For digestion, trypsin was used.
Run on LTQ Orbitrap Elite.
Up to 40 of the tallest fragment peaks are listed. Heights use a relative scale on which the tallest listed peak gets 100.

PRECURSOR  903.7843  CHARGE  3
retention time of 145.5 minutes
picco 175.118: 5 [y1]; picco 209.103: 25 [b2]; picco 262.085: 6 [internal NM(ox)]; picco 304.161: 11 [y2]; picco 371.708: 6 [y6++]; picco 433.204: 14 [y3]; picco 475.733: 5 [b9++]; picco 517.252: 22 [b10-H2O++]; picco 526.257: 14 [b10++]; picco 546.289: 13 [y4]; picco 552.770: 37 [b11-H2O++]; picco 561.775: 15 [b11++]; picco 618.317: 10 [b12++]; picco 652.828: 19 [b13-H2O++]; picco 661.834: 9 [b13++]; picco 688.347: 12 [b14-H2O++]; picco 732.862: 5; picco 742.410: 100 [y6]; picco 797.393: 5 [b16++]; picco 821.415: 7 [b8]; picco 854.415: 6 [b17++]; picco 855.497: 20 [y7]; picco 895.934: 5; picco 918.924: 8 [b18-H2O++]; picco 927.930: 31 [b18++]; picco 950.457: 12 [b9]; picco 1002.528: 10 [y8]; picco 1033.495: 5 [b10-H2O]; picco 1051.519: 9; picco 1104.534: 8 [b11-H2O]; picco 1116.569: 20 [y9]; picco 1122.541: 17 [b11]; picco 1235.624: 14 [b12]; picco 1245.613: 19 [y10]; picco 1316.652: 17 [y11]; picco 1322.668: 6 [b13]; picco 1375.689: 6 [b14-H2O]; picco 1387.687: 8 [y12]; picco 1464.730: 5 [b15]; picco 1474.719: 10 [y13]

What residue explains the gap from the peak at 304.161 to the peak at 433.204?
Gap: 129.043 | Match: glutamate (E) | Residue mass: 129.043

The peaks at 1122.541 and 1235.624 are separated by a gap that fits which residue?
A residue mass of 113.084, that of leucine or isoleucine (L/I), matches the observed gap of 113.083.

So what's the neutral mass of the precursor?
In daltons, 2708.331, from (m/z − 1.00728) × 3.

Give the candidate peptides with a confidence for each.
AHPSVESLETALSAAENM(ox)IPVLEER
Estimated confidence: firm, 99%
Also possible: nothing close

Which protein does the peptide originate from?
KASH domain-containing protein (HPBE_LOCUS4197, A0A3P8AH06), residues 292 to 316.

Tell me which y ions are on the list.
y1, y2, y3, y4, y6, y7, y8, y9, y10, y11, y12 and y13.